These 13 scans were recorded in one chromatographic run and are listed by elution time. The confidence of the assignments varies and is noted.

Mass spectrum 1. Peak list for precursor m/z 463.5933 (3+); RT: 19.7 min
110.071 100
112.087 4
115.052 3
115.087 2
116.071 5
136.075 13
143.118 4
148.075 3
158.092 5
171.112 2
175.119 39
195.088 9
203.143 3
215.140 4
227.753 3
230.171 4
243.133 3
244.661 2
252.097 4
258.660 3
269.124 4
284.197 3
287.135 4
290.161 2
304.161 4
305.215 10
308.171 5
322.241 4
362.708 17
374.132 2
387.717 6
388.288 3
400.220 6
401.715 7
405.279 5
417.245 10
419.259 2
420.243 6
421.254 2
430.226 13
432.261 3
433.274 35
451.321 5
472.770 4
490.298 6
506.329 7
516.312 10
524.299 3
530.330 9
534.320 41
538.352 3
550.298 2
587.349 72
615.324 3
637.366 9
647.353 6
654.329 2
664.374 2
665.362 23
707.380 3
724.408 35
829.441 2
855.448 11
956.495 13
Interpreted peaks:
110.071	immonium H
112.087	immonium R-NH3
143.118	internal GI-CO
158.092	y1-NH3
171.112	internal GI
175.119	y1
195.088	internal HG
215.140	internal LE-CO
243.133	internal LE
284.197	internal GIL
287.135	y2-NH3
304.161	y2
305.215	tag ion
308.171	internal HGI
362.708	y6++
400.220	y3-NH3
401.715	b4++
405.279	a1
417.245	y3
421.254	internal HGIL
430.226	b5++
433.274	b1
506.329	a2
516.312	b2-H2O
530.330	y4
534.320	b2
587.349	y5
637.366	a3
647.353	b3-H2O
665.362	b3
707.380	y6-NH3
724.408	y6
855.448	y7
956.495	y8
Shortlist:
1) [TMTpro]-QTMHGILER	0.99

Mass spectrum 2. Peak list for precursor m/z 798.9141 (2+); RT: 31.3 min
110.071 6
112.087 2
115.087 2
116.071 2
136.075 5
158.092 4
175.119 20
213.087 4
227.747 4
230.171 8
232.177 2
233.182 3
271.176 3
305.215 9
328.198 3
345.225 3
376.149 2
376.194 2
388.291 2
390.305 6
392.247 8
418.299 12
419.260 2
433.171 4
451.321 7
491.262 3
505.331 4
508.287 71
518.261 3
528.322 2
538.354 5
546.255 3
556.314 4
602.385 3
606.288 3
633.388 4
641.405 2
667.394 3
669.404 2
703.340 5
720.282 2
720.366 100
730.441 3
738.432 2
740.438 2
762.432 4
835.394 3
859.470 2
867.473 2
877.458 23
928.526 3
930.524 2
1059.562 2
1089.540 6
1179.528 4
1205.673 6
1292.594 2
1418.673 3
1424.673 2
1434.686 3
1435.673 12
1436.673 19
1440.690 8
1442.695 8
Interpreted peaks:
112.087	immonium R-NH3
136.075	immonium Y
158.092	y1-NH3
175.119	y1
213.087	internal DP
271.176	y2-NH3
305.215	tag ion
328.198	y3-NH3
345.225	y3
376.149	internal PDY
390.305	a1
418.299	b1
433.171	internal PDYG
491.262	y4-NH3
505.331	b2
508.287	y4
546.255	internal PDYGI
606.288	y5-NH3
633.388	b3
703.340	y6-NH3
720.366	y6
762.432	b4
835.394	y7
877.458	b5
1089.540	b7
1179.528	y10
1292.594	b9-NH3
Shortlist:
1) [TMTpro]-LSQEDPDYGIR	0.99

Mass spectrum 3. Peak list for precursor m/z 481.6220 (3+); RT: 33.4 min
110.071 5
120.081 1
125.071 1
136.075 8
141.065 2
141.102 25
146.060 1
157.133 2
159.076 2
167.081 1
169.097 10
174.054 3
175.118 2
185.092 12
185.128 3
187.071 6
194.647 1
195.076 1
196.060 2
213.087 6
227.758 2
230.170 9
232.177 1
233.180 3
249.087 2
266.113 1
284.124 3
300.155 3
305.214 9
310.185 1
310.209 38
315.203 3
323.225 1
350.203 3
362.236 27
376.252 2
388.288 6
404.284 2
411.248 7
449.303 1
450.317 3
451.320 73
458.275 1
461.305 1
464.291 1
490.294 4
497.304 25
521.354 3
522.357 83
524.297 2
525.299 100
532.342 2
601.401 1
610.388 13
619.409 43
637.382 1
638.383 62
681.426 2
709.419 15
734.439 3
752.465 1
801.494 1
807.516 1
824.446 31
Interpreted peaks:
136.075	immonium Y
141.102	internal PA-CO
157.133	internal LA-CO
159.076	internal AD-CO
169.097	internal PA
185.092	internal DP-CO
185.128	internal LA
187.071	internal AD
213.087	internal DP
284.124	internal ADP
300.155	internal LAD
305.214	tag ion
310.209	y3++
362.236	b1
451.320	y1
497.304	a2
522.357	y2
525.299	b2
601.401	y3-H2O
610.388	a3
619.409	y3
638.383	b3
681.426	a4
709.419	b4
734.439	y4
824.446	b5
Shortlist:
1) [TMTpro]-GYLADPAK[TMTpro]	0.99

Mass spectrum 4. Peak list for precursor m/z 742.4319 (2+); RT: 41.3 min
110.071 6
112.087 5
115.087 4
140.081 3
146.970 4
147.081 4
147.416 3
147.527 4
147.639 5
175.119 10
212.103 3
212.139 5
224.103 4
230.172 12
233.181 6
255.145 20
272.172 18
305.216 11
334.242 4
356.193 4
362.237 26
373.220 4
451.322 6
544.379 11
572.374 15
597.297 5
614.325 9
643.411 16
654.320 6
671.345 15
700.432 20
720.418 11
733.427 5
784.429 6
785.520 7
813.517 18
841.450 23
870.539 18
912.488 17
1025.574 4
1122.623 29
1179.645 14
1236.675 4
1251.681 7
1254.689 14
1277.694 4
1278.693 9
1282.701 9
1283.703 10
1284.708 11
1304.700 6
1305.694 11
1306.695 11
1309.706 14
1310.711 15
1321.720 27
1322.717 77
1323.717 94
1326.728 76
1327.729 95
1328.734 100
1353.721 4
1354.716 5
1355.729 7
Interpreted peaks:
112.087	immonium R-NH3
175.119	y1
212.103	internal GPG
255.145	y2-NH3
272.172	y2
305.216	tag ion
334.242	a1
356.193	y3-NH3
362.237	b1
373.220	y3
544.379	a3
572.374	b3
597.297	y6-NH3
614.325	y6
643.411	b4
654.320	y7-NH3
671.345	y7
700.432	b5
733.427	precursor-H2O++
784.429	y8
785.520	a6
813.517	b6
841.450	y9
870.539	b7
912.488	y10
1025.574	y11
1122.623	y12
Shortlist:
1) [TMTpro]-GPLAGLGPGSTPR	0.99

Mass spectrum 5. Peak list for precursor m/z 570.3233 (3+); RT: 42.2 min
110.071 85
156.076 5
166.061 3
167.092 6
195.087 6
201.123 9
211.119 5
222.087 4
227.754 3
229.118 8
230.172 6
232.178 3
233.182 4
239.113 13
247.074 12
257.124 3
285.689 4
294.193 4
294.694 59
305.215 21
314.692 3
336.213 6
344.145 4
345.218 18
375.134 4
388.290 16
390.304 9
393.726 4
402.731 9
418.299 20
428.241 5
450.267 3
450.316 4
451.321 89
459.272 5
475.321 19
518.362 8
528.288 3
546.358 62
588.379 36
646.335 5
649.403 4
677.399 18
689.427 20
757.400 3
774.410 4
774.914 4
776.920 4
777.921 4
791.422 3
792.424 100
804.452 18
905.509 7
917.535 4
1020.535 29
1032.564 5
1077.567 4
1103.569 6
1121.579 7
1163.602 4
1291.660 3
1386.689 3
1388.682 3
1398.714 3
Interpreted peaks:
110.071	immonium H
201.123	internal DI-CO
211.119	internal TH-CO
229.118	internal DI
239.113	internal TH
247.074	internal MD
294.694	y2++
305.215	tag ion
336.213	y3-H2O++
344.145	internal DID
345.218	y3++
375.134	internal GAMD
390.304	a1
393.726	y4-H2O++
402.731	y4++
418.299	b1
450.267	y5-H2O++
451.321	y1
459.272	y5++
475.321	b2
518.362	a3
546.358	b3
588.379	y2
646.335	y9++
649.403	a4
677.399	b4
689.427	y3
774.410	b5-H2O
792.424	b5
804.452	y4
905.509	b6
917.535	y5
1020.535	b7
1032.564	y6
1103.569	b8-H2O
1121.579	b8
1163.602	y7
1291.660	y9
Shortlist:
1) [TMTpro]-LGAMDIDTHK[TMTpro]	0.99

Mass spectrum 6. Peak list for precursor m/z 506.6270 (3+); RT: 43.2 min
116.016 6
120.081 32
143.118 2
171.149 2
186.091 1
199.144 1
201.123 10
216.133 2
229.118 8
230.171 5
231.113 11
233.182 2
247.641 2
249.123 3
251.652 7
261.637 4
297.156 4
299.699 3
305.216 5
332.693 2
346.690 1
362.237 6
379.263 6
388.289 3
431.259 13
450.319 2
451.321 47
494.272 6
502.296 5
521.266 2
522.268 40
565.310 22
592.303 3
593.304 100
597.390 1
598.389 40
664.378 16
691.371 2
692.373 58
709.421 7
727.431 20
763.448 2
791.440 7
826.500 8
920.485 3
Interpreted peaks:
120.081	immonium F
171.149	internal VV-CO
199.144	internal VV
201.123	internal VE-CO
229.118	internal VE
299.699	y2++
305.216	tag ion
362.237	b1
451.321	y1
494.272	a2
522.268	b2
565.310	a3
593.304	b3
598.389	y2
664.378	a4
692.373	b4
709.421	y3-H2O
727.431	y3
763.448	a5
791.440	b5
826.500	y4
920.485	b6
Shortlist:
1) [TMTpro]-GC[Carbamidomethyl]AVVEFK[TMTpro]	0.99

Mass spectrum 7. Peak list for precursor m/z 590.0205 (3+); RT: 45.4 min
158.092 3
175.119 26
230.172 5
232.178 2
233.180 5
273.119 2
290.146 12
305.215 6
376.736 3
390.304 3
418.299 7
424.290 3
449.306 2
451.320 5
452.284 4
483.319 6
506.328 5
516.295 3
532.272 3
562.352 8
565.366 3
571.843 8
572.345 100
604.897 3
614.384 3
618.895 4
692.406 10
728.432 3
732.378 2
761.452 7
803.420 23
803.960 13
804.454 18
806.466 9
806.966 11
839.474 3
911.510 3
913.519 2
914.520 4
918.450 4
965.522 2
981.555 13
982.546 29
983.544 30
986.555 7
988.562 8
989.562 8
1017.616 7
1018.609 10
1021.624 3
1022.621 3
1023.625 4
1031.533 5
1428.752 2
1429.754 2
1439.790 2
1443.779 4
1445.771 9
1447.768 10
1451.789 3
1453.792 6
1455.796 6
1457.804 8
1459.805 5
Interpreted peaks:
158.092	y1-NH3
175.119	y1
273.119	y2-NH3
290.146	y2
305.215	tag ion
483.319	b3++
532.272	y4
562.352	b5++
618.895	b6++
803.420	y7
918.450	y8
1031.533	y9
Shortlist:
1) [TMTpro]-K[TMTpro]LDASILEDR	0.99

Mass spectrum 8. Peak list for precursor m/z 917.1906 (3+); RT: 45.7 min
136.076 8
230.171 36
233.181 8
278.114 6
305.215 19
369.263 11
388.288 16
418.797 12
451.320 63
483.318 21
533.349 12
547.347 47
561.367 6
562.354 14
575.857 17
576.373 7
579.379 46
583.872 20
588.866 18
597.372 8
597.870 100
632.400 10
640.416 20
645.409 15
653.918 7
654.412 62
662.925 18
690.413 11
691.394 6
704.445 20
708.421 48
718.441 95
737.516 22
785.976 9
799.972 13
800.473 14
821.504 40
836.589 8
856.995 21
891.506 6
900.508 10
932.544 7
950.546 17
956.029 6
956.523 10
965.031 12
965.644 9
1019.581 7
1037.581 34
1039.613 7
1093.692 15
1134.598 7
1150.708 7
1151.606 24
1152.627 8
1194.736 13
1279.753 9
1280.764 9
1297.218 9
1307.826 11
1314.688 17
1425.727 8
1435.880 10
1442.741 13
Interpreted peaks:
136.076	immonium Y
278.114	internal YN
305.215	tag ion
369.263	b1++
418.797	b2++
451.320	y1
483.318	b3++
547.347	b4++
561.367	y2-H2O
562.354	y2-NH3
579.379	y2
588.866	b5-H2O++
597.870	b5++
645.409	b6-H2O++
654.412	b6++
690.413	y3-H2O
691.394	y3-NH3
708.421	y3
718.441	b7++
737.516	b1
799.972	b8++
800.473	b8++ iso1
821.504	y4
836.589	b2
856.995	b9++
891.506	b10-H2O++
900.508	b10++
932.544	y5-H2O
950.546	y5
956.029	b11-H2O++
956.523	b11-NH3++
965.031	b11++
1037.581	y6
1093.692	b4
1134.598	y7-NH3
1194.736	b5
1307.826	b6
1314.688	y8
1425.727	y9-NH3
1435.880	b7
1442.741	y9
Shortlist:
1) [TMTpro]-K[TMTpro]VEQTIQYNSELEQK[TMTpro]	0.99

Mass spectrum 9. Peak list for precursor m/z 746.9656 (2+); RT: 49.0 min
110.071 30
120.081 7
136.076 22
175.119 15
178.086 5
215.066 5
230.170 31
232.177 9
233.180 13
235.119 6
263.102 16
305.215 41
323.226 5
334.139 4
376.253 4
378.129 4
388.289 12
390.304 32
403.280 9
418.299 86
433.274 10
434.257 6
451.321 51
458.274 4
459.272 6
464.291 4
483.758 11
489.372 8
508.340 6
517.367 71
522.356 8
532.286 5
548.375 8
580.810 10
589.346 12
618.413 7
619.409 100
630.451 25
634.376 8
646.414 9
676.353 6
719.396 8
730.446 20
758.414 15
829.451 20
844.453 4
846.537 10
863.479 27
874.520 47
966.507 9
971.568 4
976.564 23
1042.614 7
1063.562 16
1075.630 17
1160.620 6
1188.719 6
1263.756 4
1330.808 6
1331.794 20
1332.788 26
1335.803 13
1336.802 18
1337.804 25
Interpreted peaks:
305.215	tag ion
390.304	a1
418.299	b1
451.321	y1
489.372	a2
517.367	b2
522.356	y2
619.409	y3
630.451	b3
730.446	y4-H2O
863.479	y5
874.520	b5
971.568	b6
976.564	y6
1042.614	b7
1075.630	y7
Shortlist:
1) [TMTpro]-LVIDEPAK[TMTpro]	0.99

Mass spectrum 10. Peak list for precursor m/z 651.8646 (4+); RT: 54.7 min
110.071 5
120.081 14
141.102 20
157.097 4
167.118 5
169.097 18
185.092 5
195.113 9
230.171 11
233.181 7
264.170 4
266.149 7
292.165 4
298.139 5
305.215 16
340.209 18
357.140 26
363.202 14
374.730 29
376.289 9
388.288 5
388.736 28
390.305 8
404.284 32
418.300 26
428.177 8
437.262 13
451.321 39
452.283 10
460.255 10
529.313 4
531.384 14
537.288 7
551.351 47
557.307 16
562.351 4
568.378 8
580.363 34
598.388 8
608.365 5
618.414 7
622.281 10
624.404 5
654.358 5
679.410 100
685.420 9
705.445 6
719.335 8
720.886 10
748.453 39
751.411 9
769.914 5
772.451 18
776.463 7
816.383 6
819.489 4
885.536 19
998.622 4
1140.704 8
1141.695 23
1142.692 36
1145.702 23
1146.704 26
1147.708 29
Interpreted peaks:
120.081	immonium F
266.149	internal PPA
292.165	internal PPP
298.139	internal PAE
305.215	tag ion
357.140	internal PSGD
363.202	internal PPPA
374.730	y4++
376.289	a1
404.284	b1
428.177	internal PSGDA
451.321	y1
460.255	internal PPPPA
551.351	b2
557.307	internal PPPPPA
562.351	y2-H2O
580.363	y2
679.410	b3
720.886	y12++
748.453	y4
776.463	b4
819.489	y5
Shortlist:
1) [TMTpro]-VFQPPPPPPPAPSGDAPAEK[TMTpro]	0.90

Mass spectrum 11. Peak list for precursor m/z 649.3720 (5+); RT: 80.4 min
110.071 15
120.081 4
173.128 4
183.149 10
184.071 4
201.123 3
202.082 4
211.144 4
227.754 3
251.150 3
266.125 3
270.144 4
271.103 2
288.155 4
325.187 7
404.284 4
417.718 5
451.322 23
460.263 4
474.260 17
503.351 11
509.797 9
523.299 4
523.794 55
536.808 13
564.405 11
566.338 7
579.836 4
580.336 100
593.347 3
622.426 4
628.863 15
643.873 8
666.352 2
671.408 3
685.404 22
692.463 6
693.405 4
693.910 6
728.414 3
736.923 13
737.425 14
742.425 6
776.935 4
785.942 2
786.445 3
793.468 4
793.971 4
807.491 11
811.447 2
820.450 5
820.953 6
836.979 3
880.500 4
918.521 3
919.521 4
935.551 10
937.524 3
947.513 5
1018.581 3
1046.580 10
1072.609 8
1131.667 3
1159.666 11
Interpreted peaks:
110.071	immonium H
173.128	internal SL-CO
183.149	internal LP-CO
184.071	internal NS-H2O
201.123	internal SL
202.082	internal NS
211.144	internal LP
251.150	internal LH
266.125	internal HQ
270.144	internal SSL-H2O
288.155	internal SSL
325.187	internal PIN
417.718	b4++
451.322	y1
474.260	b5++
523.794	b6++
536.808	y6++
564.405	y2
580.336	b7++
593.347	y7++
628.863	b8++
643.873	y8++
685.404	b9++
692.463	y3
693.405	y9++
693.910	y9++ iso1
728.414	y10-NH3++
736.923	y10++
737.425	y10++ iso1
742.425	b10++
776.935	b11-H2O++
785.942	b11++
786.445	b11++ iso1
793.468	y11++
793.971	y11++ iso1
807.491	y4
820.450	b12-H2O++
820.953	b12-H2O++ iso1
836.979	y12++
880.500	y13++
918.521	y5-NH3
919.521	a5
935.551	y5
937.524	y14++
947.513	b5
1018.581	a6
1046.580	b6
1072.609	y6
1131.667	a7
1159.666	b7
Shortlist:
1) [TMTpro]-RDEELVLPINSSLSVTLHQDQLK[TMTpro]	0.99

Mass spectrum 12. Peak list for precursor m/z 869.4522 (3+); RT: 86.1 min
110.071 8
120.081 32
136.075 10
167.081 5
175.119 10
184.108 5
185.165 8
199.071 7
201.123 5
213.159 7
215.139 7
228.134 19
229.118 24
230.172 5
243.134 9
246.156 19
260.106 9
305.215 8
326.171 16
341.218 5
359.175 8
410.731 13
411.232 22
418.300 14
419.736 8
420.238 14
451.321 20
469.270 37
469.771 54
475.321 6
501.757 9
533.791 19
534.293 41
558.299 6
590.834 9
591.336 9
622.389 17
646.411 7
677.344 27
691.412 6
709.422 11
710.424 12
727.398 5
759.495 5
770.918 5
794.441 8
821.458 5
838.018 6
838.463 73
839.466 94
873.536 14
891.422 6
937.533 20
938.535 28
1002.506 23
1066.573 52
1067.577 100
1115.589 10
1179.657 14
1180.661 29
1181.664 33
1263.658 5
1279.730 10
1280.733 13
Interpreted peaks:
120.081	immonium F
305.215	tag ion
451.321	y1
677.344	b3
727.398	y3
794.441	y4-CH4SO
1002.506	b6
1115.589	b7
Shortlist:
1) [TMTpro]-QDEPIDLFMIEIMEM[Oxidation]K[TMTpro]	0.80

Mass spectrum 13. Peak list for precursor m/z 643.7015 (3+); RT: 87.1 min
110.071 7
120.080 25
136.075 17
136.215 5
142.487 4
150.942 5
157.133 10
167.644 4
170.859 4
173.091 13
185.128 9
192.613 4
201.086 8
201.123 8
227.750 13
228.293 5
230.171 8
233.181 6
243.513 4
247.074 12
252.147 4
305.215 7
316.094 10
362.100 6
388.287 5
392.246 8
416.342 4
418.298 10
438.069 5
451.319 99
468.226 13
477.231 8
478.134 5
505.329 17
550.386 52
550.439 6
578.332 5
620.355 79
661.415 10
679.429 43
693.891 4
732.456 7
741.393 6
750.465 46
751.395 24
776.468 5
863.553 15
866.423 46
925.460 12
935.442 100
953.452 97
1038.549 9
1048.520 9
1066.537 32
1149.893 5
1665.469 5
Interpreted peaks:
157.133	internal IA-CO
173.091	internal AE-CO
185.128	internal IA
201.086	internal AE
201.123	internal SI
247.074	internal DM
305.215	tag ion
362.100	internal DMD
392.246	b1
451.319	y1
505.329	b2
550.386	y2
620.355	b3
661.415	y3-H2O
679.429	y3
732.456	y4-H2O
750.465	y4
751.395	b4
863.553	y5
866.423	b5
925.460	a6
935.442	b6-H2O
953.452	b6
1038.549	a7
1048.520	b7-H2O
1066.537	b7
Shortlist:
1) [TMTpro]-SLDMDSIIAEVK[TMTpro]	0.99

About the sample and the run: The biological source of the sample is Homo sapiens. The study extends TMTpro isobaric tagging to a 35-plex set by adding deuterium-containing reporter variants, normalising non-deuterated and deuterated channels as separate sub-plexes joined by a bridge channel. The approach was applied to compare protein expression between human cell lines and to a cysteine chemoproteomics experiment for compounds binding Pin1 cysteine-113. Conditions of this sample: material: cells. Enzymatic digestion was performed using trypsin. Tandem mass spectra were obtained by HCD.